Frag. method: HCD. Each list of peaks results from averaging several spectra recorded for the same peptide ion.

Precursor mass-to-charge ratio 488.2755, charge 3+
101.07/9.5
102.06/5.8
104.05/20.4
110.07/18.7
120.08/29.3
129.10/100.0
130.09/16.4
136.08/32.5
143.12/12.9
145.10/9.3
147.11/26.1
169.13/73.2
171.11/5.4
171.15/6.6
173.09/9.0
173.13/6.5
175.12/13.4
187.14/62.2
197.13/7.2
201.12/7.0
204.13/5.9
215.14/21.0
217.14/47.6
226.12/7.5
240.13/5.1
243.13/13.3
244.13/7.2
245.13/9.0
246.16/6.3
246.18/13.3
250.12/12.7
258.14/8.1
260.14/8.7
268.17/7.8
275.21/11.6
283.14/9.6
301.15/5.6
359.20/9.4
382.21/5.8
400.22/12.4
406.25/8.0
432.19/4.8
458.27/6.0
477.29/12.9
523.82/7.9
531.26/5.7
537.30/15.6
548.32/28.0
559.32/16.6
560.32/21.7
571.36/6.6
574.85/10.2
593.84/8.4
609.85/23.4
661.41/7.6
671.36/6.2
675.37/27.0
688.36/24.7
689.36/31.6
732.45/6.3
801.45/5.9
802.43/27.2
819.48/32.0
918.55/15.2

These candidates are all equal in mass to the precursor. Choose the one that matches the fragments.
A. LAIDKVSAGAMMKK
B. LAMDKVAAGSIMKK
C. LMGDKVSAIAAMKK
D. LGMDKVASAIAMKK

LMGDKVSAIAAMKK, option C. Looking at matched b and y ions, we get 5 for A, 4 for B, 13 for C and 11 for D.

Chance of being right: 99%
Peaks accounted for: M immonium = 104.05, y(1)-H2O = 129.10, y(1)-NH3 = 130.09, y(1) = 147.11, a(2) = 217.14, VSA-H2O internal = 240.13, b(2) = 245.13, VSA internal = 258.14, y(2) = 275.21, GDK internal = 301.15, GDKV internal = 400.22, y(3) = 406.25, MGDK internal = 432.19, y(4) = 477.29, y(10)²⁺ = 523.82, y(5) = 548.32, y(12)²⁺ = 609.85, y(6) = 661.41, y(13)²⁺ = 675.37, y(7) = 732.45, y(8) = 819.48, y(9) = 918.55